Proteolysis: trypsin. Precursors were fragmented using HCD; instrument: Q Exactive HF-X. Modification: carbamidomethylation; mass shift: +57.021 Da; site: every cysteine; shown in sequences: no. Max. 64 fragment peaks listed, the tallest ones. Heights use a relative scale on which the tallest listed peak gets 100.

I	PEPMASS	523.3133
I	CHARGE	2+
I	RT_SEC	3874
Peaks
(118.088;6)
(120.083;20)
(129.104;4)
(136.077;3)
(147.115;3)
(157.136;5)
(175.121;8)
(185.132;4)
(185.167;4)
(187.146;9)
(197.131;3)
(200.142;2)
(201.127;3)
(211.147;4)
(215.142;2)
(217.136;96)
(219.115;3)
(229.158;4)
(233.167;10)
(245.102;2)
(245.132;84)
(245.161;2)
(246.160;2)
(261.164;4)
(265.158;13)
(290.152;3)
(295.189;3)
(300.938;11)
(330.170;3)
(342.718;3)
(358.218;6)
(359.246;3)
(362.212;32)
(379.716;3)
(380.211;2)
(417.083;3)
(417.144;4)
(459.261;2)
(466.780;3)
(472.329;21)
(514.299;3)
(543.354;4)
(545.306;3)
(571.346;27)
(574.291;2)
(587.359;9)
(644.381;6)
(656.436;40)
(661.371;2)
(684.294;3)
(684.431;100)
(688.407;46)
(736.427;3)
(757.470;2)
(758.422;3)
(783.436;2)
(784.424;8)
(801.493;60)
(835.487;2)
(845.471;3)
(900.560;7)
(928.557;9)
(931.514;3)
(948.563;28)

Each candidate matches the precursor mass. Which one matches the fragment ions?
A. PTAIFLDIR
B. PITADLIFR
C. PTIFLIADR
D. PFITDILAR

PFITDILAR, listed as D. Totals of matched b and y ions: 3 for A, 3 for B, 4 for C and 12 for D.

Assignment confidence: very strong, 99%
Explained peaks: a2 (217.136) | b2 (245.132) | y7 (801.493) | y6 (688.407) | internal-FIT (362.212) | y8 (948.563) | y4 (472.329) | imm F (120.083) | internal-FI-CO (233.167) | y5 (587.359) | internal-IT-CO (187.146) | y1 (175.121) | b3 (358.218) | internal-LA-CO (157.136) | internal-FI (261.164) | internal-LA (185.132) | internal-ITD (330.170) | parent-H2O++ (514.299) | internal-IT-H2O (197.131) | y3 (359.246) | internal-IT (215.142) | y2 (246.160) | b4 (459.261) | b5 (574.291)